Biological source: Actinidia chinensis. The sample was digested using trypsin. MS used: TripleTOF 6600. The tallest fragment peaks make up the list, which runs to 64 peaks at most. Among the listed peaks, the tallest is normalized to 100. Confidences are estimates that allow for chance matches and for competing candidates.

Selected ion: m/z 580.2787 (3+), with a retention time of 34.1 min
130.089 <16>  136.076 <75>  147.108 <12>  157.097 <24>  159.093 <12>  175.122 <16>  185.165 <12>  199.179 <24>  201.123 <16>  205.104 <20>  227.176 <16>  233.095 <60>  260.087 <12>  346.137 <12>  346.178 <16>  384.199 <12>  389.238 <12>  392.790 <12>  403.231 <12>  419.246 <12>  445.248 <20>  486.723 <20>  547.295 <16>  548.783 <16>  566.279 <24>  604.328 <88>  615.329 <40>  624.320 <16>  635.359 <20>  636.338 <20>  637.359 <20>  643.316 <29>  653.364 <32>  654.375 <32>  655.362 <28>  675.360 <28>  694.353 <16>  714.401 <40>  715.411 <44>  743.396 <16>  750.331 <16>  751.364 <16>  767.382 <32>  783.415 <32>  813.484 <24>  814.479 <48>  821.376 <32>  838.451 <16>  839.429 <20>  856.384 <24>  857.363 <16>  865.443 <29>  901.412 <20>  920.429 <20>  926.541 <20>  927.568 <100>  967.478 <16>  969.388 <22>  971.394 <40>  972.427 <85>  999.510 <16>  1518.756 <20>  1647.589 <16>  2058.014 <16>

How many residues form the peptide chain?
Residue count: 15.

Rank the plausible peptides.
GYDLHSVEAYGQMLR (secure, 99%)

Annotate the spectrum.
175.122 -> y1 | 419.246 -> y3 | 547.295 -> y4 | 604.328 -> y5 | 767.382 -> y6 | 384.199 -> y6++ | 967.478 -> y8 | 1518.756 -> y13 | 901.412 -> b8 | 972.427 -> b9 | 486.723 -> b9++ | 751.364 -> y13-NH3++ | 136.076 -> Y immonium

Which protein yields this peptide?
phosphoethanolamine N-methyltransferase (CEY00_Acc21809, A0A2R6P325), residues 405 to 419.